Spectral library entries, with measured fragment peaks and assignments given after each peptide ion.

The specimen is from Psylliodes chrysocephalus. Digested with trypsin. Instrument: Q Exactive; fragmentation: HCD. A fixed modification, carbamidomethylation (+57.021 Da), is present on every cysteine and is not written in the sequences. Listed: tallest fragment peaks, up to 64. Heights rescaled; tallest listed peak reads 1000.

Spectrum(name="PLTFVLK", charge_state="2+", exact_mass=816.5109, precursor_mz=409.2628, peaks={70.066: (864, "immonium P"), 72.081: (109, "immonium V"), 74.061: (66, "immonium T"), 75.056: 60, 83.581: 31, 84.045: 41, 84.081: (180, "immonium K-NH3"), 86.097: (1000, "immonium L/I"), 102.056: 28, 104.053: 36, 110.072: 55, 120.081: (403, "immonium F"), 127.087: 27, 129.102: (273, "y1-H2O"), 130.086: (205, "y1-NH3"), 136.076: 47, 143.118: 33, 145.097: 52, 147.113: (430, "y1"), 157.134: 39, 159.092: 28, 169.061: 57, 173.129: 33, 175.119: 45, 183.149: (486, "a2"), 186.087: 96, 197.128: (34, "int(LT-H2O)"), 199.181: 46, 201.123: 28, 211.144: (185, "b2"), 215.139: (28, "int(LT)"), 217.135: 79, 233.165: 78, 235.108: 61, 244.165: 102, 245.130: 27, 249.123: (75, "int(TF)"), 259.108: 53, 260.196: (120, "y2"), 261.159: 31, 268.166: 37, 276.171: 30, 294.181: (263, "b3-H2O"), 296.161: 35, 305.116: 27, 312.192: (55, "b3"), 322.187: 43, 334.720: 70, 335.222: 274, 348.192: (80, "int(TFV)"), 359.265: (38, "y3"), 376.702: 36, 391.179: 31, 391.234: 28, 399.687: 43, 400.257: (50, "parent-H2O^2"), 407.264: 29, 459.253: 53, 461.274: (31, "int(LTFV)"), 558.328: (35, "b5"), 559.352: 29, 607.381: (144, "y5"), 633.433: 39, 720.470: (59, "y6")})
Match probability: 99%

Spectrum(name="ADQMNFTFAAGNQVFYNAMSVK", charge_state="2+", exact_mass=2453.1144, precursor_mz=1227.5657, peaks={187.071: (83, "b2"), 244.093: (122, "int(DQ)"), 246.091: (79, "int(MN)"), 246.181: (102, "y2"), 260.106: (77, "int(QM)"), 262.119: (99, "int(NF)"), 315.130: (650, "b3"), 333.213: (419, "y3"), 345.156: 84, 357.121: 124, 370.171: 74, 374.148: (101, "int(QMN)"), 393.159: (84, "int(MNF)"), 417.176: 92, 446.170: (153, "b4"), 464.255: (265, "y4"), 476.196: 112, 504.191: 102, 515.192: 114, 521.218: (73, "int(QMNF)"), 535.292: (281, "y5"), 543.186: (204, "b5-NH3"), 560.213: (218, "b5"), 587.227: 82, 636.242: 82, 649.335: (519, "y6"), 662.261: 142, 689.266: (68, "b6-H2O"), 690.251: (163, "b6-NH3"), 707.281: (345, "b6"), 773.291: 147, 790.317: (153, "b7-H2O"), 791.306: (191, "b7-NH3"), 808.329: (140, "b7"), 812.397: (504, "y7"), 823.351: 63, 877.382: 63, 894.404: 84, 920.361: 123, 937.388: (176, "b8-H2O"), 938.380: (152, "b8-NH3"), 955.399: (123, "b8"), 959.466: (715, "y8"), 965.440: 66, 991.401: 80, 1008.428: (125, "b9-H2O"), 1009.414: (140, "b9-NH3"), 1026.435: (135, "b9"), 1058.535: (274, "y9"), 1079.460: (77, "b10-H2O"), 1080.455: (86, "b10-NH3"), 1097.473: (97, "b10"), 1186.594: (167, "y10"), 1300.637: (187, "y11"), 1340.633: (83, "y12-NH3"), 1357.657: (1000, "y12"), 1411.666: (74, "y13-NH3"), 1428.694: (844, "y13"), 1482.708: (87, "y14-NH3"), 1499.734: (757, "y14"), 1646.799: (515, "y15"), 1747.853: (461, "y16"), 1894.928: (136, "y17"), 2008.967: (80, "y18")})
Match probability: 99%

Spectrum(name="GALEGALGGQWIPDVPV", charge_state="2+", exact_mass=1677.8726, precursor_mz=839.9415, peaks={120.081: 25, 129.102: 18, 136.076: 24, 141.102: 15, 143.118: 16, 147.112: 14, 159.091: (33, "immonium W"), 169.097: 37, 169.133: 33, 197.128: (22, "y2-H2O"), 213.087: (153, "int(PD)"), 215.139: (1000, "y2"), 228.134: (16, "int(LGG)"), 242.150: (39, "b3"), 249.160: 18, 254.150: 17, 258.108: (18, "int(EGA)"), 277.154: 15, 284.160: 39, 299.171: (21, "int(GALG)"), 312.155: (165, "int(PDV)"), 314.208: (34, "y3"), 319.161: 22, 334.176: 19, 343.198: (20, "a4"), 371.191: (17, "b4"), 429.185: 19, 432.246: 26, 471.255: (17, "a6"), 481.235: 18, 484.254: 15, 499.251: (49, "b6"), 514.275: 18, 525.244: 15, 526.287: (119, "y5"), 532.323: 14, 542.272: 38, 567.314: 17, 602.348: 16, 612.334: (38, "b7"), 613.299: 26, 655.352: 17, 669.361: (18, "b8"), 670.330: 23, 726.381: (24, "b9"), 730.410: 47, 739.373: 15, 781.360: 17, 783.414: 31, 799.377: 27, 804.451: 22, 836.430: (15, "b10-H2O"), 854.437: (52, "b10"), 912.456: 33, 1022.502: (17, "b11-H2O"), 1040.514: (84, "b11"), 1117.654: 16, 1135.593: (20, "b12-H2O"), 1141.595: 16, 1153.600: (79, "b12"), 1174.682: 25, 1245.725: 30, 1351.662: 15, 1464.742: (23, "b15")})
Match probability: 99%

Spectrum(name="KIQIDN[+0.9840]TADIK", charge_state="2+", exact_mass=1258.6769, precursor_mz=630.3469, peaks={101.108: (20, "a1"), 129.102: (1000, "y1-H2O"), 129.714: 19, 130.086: (132, "y1-NH3"), 136.382: 16, 147.113: (364, "y1"), 147.123: 20, 175.119: 82, 185.092: 37, 187.143: 26, 195.114: 20, 197.129: 23, 197.165: 95, 212.141: 68, 213.087: 94, 223.108: 20, 224.176: (22, "b2-H2O"), 225.160: (25, "b2-NH3"), 227.175: 21, 228.134: 26, 242.151: (99, "int(IQ)"), 242.185: (162, "b2"), 244.013: 15, 248.160: 23, 260.197: (658, "y2"), 305.122: 25, 314.134: 104, 347.226: 24, 352.235: (33, "b3-H2O"), 353.217: (40, "b3-NH3"), 370.244: (101, "b3"), 371.228: 31, 375.222: (34, "y3"), 403.142: 18, 404.248: 32, 430.738: 19, 438.312: 18, 446.260: (27, "y4"), 466.301: (18, "b4-NH3"), 483.330: (31, "b4"), 484.324: 23, 500.751: (78, "b9^2"), 518.178: 30, 547.308: (110, "y5"), 556.230: 23, 566.297: (18, "y10^2"), 598.355: (22, "b5"), 621.344: (25, "parent-H2O^2"), 621.824: (174, "parent-NH3^2"), 662.332: (35, "y6"), 713.380: (66, "b6"), 759.316: 34, 777.364: (167, "y7"), 814.438: (18, "b7"), 834.420: 78, 890.448: (197, "y8"), 983.474: (36, "b9-NH3"), 1000.492: (434, "b9"), 1018.502: (216, "y9"), 1048.551: 94, 1113.567: (32, "b10"), 1114.588: 28, 1131.590: (120, "y10"), 1163.582: 28})
Match probability: 99%